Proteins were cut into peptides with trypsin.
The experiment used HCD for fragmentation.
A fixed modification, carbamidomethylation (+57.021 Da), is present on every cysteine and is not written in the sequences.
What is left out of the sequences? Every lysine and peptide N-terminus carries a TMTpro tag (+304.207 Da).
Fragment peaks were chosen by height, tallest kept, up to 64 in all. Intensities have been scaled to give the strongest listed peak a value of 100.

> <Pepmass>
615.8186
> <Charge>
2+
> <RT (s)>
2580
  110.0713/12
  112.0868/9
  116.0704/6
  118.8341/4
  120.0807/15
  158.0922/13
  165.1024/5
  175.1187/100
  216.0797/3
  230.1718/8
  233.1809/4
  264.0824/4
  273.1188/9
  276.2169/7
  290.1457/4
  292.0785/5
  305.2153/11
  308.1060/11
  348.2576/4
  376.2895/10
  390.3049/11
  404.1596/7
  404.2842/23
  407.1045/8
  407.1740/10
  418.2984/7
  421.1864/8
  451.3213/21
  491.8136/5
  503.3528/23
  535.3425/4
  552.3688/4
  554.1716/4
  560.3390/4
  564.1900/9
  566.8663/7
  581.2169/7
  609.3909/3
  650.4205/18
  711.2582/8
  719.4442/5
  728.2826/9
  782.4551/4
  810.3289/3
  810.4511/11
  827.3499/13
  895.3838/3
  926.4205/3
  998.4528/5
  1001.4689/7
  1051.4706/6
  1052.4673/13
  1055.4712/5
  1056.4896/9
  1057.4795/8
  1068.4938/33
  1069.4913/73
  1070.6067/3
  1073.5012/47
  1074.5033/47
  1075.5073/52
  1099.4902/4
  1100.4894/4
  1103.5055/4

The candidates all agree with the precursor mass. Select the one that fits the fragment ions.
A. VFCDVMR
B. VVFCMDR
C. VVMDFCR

B - VVFCMDR. Count of matched b and y ions: 3 for A, 10 for B and 5 for C.

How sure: near certain, 99%
Fragment ions: 175.1187 is y1 +R, 290.1457 is y2 +D, 421.1864 is y3 +M, 581.2169 is y4 +C, 728.2826 is y5 +F, 827.3499 is y6 +V, 404.2842 is b1 +V, 503.3528 is b2 +V, 650.4205 is b3 +F, 810.4511 is b4 +C, 158.0922 is y1-NH3, 273.1188 is y2-NH3, 404.1596 is y3-NH3, 564.1900 is y4-NH3, 711.2582 is y5-NH3, 810.3289 is y6-NH3, 376.2895 is a1, 782.4551 is a4, 407.1045 is internal CMD, 407.1740 is internal VFC, 554.1716 is internal FCMD, 112.0868 is imm R-NH3, 120.0807 is imm F, 305.2153 is tag ion